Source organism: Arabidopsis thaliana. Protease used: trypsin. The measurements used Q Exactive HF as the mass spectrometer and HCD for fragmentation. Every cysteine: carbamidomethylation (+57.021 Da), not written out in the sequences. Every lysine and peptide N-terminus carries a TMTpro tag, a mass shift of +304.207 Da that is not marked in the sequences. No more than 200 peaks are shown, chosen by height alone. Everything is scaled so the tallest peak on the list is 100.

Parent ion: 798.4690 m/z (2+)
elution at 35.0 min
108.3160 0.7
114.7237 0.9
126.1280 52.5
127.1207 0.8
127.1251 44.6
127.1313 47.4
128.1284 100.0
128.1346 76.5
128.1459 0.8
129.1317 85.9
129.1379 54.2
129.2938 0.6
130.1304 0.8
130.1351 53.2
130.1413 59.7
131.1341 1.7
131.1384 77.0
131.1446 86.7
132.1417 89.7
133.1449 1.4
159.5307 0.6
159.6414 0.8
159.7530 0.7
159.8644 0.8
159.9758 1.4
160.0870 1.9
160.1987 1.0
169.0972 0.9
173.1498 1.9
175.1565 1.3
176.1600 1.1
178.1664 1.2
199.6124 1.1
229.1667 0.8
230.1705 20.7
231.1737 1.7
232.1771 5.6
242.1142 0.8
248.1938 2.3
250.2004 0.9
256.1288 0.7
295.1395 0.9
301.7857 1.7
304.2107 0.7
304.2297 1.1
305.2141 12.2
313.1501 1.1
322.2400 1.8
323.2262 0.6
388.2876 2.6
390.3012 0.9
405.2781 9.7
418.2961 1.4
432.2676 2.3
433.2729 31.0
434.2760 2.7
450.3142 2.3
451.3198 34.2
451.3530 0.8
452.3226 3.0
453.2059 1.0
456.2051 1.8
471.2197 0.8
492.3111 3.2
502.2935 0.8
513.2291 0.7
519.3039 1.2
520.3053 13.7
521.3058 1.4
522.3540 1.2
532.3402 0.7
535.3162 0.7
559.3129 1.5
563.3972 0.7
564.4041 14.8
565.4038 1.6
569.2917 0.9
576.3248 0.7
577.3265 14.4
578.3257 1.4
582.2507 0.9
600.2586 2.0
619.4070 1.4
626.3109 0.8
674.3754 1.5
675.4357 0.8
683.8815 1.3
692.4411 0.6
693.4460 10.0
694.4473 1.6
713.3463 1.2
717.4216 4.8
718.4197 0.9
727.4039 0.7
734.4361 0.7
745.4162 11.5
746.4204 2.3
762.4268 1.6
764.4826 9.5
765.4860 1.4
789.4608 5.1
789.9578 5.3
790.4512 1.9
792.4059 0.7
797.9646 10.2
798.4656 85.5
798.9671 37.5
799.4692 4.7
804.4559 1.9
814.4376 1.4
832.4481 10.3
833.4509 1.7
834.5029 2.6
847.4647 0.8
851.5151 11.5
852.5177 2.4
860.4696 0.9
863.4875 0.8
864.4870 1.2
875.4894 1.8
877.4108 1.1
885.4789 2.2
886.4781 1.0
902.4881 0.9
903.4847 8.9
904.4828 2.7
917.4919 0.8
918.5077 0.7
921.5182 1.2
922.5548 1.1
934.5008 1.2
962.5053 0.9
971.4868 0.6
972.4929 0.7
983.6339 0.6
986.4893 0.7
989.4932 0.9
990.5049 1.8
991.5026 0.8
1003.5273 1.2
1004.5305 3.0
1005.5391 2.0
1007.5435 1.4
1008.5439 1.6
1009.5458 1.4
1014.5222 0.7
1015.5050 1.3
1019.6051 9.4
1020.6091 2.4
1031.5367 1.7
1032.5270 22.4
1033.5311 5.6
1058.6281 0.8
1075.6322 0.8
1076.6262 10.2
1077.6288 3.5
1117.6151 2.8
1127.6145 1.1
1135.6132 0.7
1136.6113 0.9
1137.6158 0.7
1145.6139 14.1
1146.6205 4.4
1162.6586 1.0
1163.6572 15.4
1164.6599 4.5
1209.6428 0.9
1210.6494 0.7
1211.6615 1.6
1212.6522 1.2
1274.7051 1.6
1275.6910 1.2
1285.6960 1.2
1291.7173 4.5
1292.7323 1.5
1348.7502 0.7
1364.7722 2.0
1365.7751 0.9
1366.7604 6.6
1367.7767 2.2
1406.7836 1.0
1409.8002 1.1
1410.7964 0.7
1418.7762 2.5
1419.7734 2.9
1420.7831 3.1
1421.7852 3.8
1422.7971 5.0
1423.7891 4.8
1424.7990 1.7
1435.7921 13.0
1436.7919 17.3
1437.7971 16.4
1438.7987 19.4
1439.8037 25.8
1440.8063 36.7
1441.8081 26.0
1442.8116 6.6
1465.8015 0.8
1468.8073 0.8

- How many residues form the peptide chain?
  10 amino acid residues.

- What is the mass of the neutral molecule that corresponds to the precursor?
  By the relation M = (m/z − 1.00728) × 2, M is 1594.923 Da.

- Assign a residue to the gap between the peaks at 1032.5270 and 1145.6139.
  A gap of 113.0869 fits leucine or isoleucine (L/I), residue mass 113.0841.

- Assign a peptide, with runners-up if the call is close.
  QSGPASAEIK - 99%

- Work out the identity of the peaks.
  y(1) +K (451.3198), y(2) +I (564.4041), y(3) +E (693.4460), y(4) +A (764.4826), y(5) +S (851.5151), y(6) +A (922.5548), y(7) +P (1019.6051), y(8) +G (1076.6262), y(9) +S (1163.6572), b(1) +Q (433.2729), b(2) +S (520.3053), b(3) +G (577.3265), b(4) +P (674.3754), b(5) +A (745.4162), b(6) +S (832.4481), b(7) +A (903.4847), b(8) +E (1032.5270), b(9) +I (1145.6139), y(3)-H2O (675.4357), b(2)-H2O (502.2935), b(3)-H2O (559.3129), b(5)-H2O (727.4039), b(6)-H2O (814.4376), b(7)-H2O (885.4789), b(8)-H2O (1014.5222), b(8)-NH3 (1015.5050), a(1) (405.2781), a(2) (492.3111), a(5) (717.4216), a(6) (804.4559), a(7) (875.4894), a(8) (1004.5305), a(9) (1117.6151), parent-H2O++ (789.4608), parent++ (798.4656), internal PA (169.0972), internal SGP (242.1142), internal PAS (256.1288), internal SGPA (313.1501), internal PASAE (456.2051), internal PASAEI (569.2917), cleaved tag (305.2141), reporter (126.1280), reporter (127.1207), reporter (127.1251), reporter (127.1313), reporter (128.1284), reporter (128.1346), reporter (129.1317), reporter (129.1379), reporter (130.1304), reporter (130.1351), reporter (130.1413), reporter (131.1341), reporter (131.1384), reporter (131.1446), reporter (132.1417), reporter (133.1449), b(1) M+1 (434.2760), y(1) M+1 (452.3226), b(2) M+1 (521.3058), y(2) M+1 (565.4038), b(3) M+1 (578.3257), y(3) M+1 (694.4473), a(5) M+1 (718.4197), b(5) M+1 (746.4204), y(4) M+1 (765.4860), parent-H2O++ M+1 (789.9578), parent++ M+1 (798.9671), parent++ M+2 (799.4692), b(6) M+1 (833.4509), y(5) M+1 (852.5177), b(7)-H2O M+1 (886.4781), b(7) M+1 (904.4828), a(8) M+1 (1005.5391), y(7) M+1 (1020.6091), b(8) M+1 (1033.5311), y(8) M+1 (1077.6288), b(9) M+1 (1146.6205), y(9) M+1 (1164.6599)

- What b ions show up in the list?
  b1, b2, b3, b4, b5, b6, b7, b8 and b9.

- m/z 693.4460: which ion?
  m/z 693.4460 is labelled y(3), which refers to the last 3 residues (EIK), charge 1+.

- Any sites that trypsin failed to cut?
  Zero.

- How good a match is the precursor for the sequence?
  The error is +3.7 ppm, given a calculated m/z of 798.4661.